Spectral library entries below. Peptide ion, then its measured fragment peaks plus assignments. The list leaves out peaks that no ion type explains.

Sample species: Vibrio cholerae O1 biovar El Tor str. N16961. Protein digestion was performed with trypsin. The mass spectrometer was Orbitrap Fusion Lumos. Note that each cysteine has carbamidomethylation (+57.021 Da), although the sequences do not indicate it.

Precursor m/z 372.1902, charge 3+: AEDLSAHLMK
mz 102.0553 intens 498 "Imm-E" | mz 110.0714 intens 333 "Imm-H"
mz 129.1026 intens 301 "y1-H2O" | mz 130.0865 intens 227 "y1-NH3"
mz 147.1130 intens 345 "y1" | mz 173.0923 intens 999 "a2"
mz 201.0901 intens 261 "b2" | mz 264.6527 intens 46 "y4²⁺"
mz 278.1542 intens 159 "y2" | mz 300.1709 intens 44 "y5²⁺"
mz 316.1138 intens 52 "b3" | mz 343.6879 intens 148 "y6²⁺"
mz 391.2401 intens 245 "y3" | mz 528.2981 intens 255 "y4"
mz 599.3328 intens 207 "y5" | mz 686.3663 intens 751 "y6"
mz 799.4513 intens 61 "y7"
Confidence: almost certain, 99%

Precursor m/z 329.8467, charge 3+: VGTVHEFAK
mz 101.1071 intens 38 "Imm-K" | mz 102.0546 intens 114 "Imm-E"
mz 110.0716 intens 999 "Imm-H" | mz 120.0811 intens 308 "Imm-F"
mz 129.1025 intens 935 "a2" | mz 130.0866 intens 579 "y1-NH3"
mz 131.0813 intens 229 "internal GT-CO" | mz 141.0655 intens 89 "internal GT-H2O"
mz 147.1131 intens 597 "y1" | mz 157.0967 intens 75 "b2"
mz 159.0765 intens 161 "internal GT" | mz 183.1125 intens 47 "y3²⁺"
mz 200.1392 intens 134 "y2-H2O" | mz 201.1229 intens 58 "y2-NH3"
mz 209.1398 intens 61 "internal VH-CO" | mz 218.1502 intens 216 "y2"
mz 237.1348 intens 235 "internal VH" | mz 239.1141 intens 124 "internal HE-CO"
mz 240.1341 intens 94 "b3-H2O" | mz 249.0978 intens 113 "internal HE-H2O"
mz 249.1243 intens 72 "internal EF-CO" | mz 267.1086 intens 567 "internal HE"
mz 277.1183 intens 63 "internal EF" | mz 316.1641 intens 478 "y5²⁺"
mz 338.1837 intens 56 "internal TVH" | mz 365.2187 intens 351 "y3"
mz 365.6978 intens 85 "y6²⁺" | mz 366.1750 intens 239 "internal VHE"
mz 395.2028 intens 127 "internal GTVH" | mz 396.1655 intens 296 "internal HEF-H2O"
mz 414.1758 intens 217 "internal HEF" | mz 444.7332 intens 49 "y8²⁺"
mz 476.2511 intens 174 "y4-H2O" | mz 485.2114 intens 216 "internal HEFA"
mz 494.2600 intens 285 "y4" | mz 513.2447 intens 57 "internal VHEF"
mz 613.3057 intens 70 "y5-H2O" | mz 631.3184 intens 560 "y5"
mz 730.3901 intens 98 "y6"
Confidence: almost certain, 99%

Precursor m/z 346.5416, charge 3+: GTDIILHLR
mz 110.0716 intens 289 "Imm-H" | mz 112.0870 intens 64 "Imm-R-NH3"
mz 131.0816 intens 341 "a2" | mz 141.0653 intens 159 "b2-H2O"
mz 158.0920 intens 132 "y1-NH3" | mz 159.0757 intens 174 "b2"
mz 175.1191 intens 705 "y1" | mz 213.1351 intens 247 "y3²⁺"
mz 256.0920 intens 96 "b3-H2O" | mz 269.6764 intens 184 "y4²⁺"
mz 271.1763 intens 116 "y2-NH3" | mz 288.2026 intens 409 "y2"
mz 326.2198 intens 115 "y5²⁺" | mz 342.2011 intens 57 "internal DII"
mz 364.2348 intens 127 "internal ILH" | mz 369.1763 intens 115 "b4-H2O"
mz 408.2335 intens 95 "y3-NH3" | mz 425.2623 intens 737 "y3"
mz 432.2586 intens 81 "b8²⁺" | mz 521.3188 intens 78 "y4-NH3"
mz 538.3463 intens 999 "y4" | mz 651.4293 intens 806 "y5"
Confidence: almost certain, 99%